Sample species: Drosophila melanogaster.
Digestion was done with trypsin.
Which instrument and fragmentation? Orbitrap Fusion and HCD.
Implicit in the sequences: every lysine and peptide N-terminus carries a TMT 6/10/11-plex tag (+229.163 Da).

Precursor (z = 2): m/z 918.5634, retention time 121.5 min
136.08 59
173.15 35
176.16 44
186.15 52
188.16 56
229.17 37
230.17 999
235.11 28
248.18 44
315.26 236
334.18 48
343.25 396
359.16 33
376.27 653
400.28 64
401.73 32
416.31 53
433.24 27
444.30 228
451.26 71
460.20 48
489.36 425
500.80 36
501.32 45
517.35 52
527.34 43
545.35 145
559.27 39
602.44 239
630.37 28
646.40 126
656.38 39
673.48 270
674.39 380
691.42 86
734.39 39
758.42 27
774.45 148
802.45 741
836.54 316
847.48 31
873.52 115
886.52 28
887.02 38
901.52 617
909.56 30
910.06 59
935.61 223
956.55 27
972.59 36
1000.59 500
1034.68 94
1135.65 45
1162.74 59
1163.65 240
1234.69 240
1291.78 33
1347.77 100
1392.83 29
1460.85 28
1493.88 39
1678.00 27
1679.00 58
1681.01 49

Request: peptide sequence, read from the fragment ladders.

Neutral precursor mass: 1835.112 Da, from m/z 918.5634 at charge 2+.

y series from the C-terminal end, starting value H2O + H+ (19.018):
y1 376.27: +357.25 = K(+229.16)
y2 489.36: +113.09 = L/I
y3 602.44: +113.08 = L/I
y4 673.48: +71.04 = A
y5 836.54: +163.06 = Y
y6 935.61: +99.07 = V
y7 1034.68: +99.07 = V
y8 1162.74: +128.06 = Q
y9 1291.78: +129.04 = E
y10 1392.83: +101.05 = T
y11 1493.88: +101.05 = T
Step from the last y ion to MH+: 342.24 = L/I with the terminal +229.16

b-ion series, N-terminus onward, starting at 1.007 (a proton):
b1 343.25: +342.24 = L/I with the terminal +229.16
b2 444.30: +101.05 = T
b3 545.35: +101.05 = T
b4 674.39: +129.04 = E
b5 802.45: +128.06 = Q
b6 901.52: +99.07 = V
b7 1000.59: +99.07 = V
b8 1163.65: +163.06 = Y
b9 1234.69: +71.04 = A
b10 1347.77: +113.08 = L/I
b11 1460.85: +113.08 = L/I
From the end of the b ladder to the whole peptide (MH+, less water): 357.26 = K(+229.16)

We match the spectrum to LTTEQVVYAIIK, calculated mass 1835.117 Da. The ladders do not distinguish L from I.

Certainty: firm, 99%
Annotation:
230.17,whole tag
802.45,b_5
376.27,y_1
901.52,b_6
1000.59,b_7
489.36,y_2
343.25,b_1
674.39,b_4
836.54,y_5
673.48,y_4
1234.69,b_9
1163.65,b_8
602.44,y_3
315.26,a_1
444.30,b_2
935.61,y_6
774.45,a_5
545.35,b_3
646.40,y_9²⁺
873.52,a_6
1347.77,b_10
1034.68,y_7
136.08,immonium Y
910.06,precursor-NH3²⁺
1162.74,y_8
416.31,a_2
517.35,a_3
334.18,VYA internal
460.20,TTEQ internal
1135.65,a_8
527.34,b_3-H2O
1493.88,y_11
656.38,b_4-H2O
972.59,a_7
359.16,TEQ internal
1291.78,y_9
909.56,precursor-H2O²⁺
1392.83,y_10
1460.85,b_11
235.11,YA internal
433.24,VVYA internal